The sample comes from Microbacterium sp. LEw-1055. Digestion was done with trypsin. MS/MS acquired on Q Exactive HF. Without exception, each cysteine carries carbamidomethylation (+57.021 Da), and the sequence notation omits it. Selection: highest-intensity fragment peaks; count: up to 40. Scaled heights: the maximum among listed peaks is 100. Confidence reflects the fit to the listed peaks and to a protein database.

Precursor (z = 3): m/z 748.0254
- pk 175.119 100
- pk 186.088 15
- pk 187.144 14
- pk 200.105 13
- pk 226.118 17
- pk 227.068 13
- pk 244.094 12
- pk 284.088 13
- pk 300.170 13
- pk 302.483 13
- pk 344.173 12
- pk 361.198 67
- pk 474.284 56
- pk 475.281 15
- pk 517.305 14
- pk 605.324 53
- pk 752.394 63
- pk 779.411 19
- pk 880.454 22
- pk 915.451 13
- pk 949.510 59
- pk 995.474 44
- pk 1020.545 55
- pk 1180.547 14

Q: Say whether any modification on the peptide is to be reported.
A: No reportable modification.

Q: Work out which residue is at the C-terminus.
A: R, that is, arginine.

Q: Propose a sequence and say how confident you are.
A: DKAQTLEEFGQDQFMLWR
Estimated probability: 98%

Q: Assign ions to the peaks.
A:
m/z 175.12: y1
m/z 186.09: int GQ
m/z 200.11: int AQ
m/z 226.12: b2-H2O
m/z 244.09: int QD
m/z 300.17: int LW
m/z 344.17: y2-NH3
m/z 361.20: y2
m/z 474.28: y3
m/z 605.32: y4
m/z 752.39: y5
m/z 880.45: y6
m/z 915.45: b8
m/z 995.47: y7
m/z 1180.55: y9

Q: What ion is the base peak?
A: m/z 175.119 corresponds to y1, i.e. the last residue (R), charge 1+.

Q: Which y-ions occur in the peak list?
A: y1, y2, y3, y4, y5, y6, y7 and y9.